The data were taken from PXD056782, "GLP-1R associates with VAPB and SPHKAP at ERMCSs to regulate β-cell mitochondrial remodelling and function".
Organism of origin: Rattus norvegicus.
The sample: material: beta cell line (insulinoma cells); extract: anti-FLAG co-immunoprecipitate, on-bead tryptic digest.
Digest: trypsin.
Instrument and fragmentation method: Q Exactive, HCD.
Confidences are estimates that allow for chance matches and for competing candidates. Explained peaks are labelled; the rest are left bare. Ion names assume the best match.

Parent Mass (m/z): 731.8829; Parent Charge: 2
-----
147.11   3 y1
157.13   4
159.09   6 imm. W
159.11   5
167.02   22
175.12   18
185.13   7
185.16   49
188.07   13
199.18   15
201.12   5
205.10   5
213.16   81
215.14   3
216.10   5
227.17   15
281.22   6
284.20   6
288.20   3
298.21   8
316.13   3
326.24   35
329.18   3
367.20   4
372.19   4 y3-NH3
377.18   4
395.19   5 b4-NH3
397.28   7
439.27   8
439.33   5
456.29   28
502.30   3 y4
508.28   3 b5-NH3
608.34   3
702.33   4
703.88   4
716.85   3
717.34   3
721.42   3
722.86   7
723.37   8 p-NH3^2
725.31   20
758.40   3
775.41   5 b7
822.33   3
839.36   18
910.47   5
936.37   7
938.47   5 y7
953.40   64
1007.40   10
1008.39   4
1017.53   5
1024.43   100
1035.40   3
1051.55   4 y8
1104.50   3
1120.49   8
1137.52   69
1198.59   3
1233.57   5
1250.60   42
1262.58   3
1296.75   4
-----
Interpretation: QPSVLYSWIQNK
Reliability: 0.60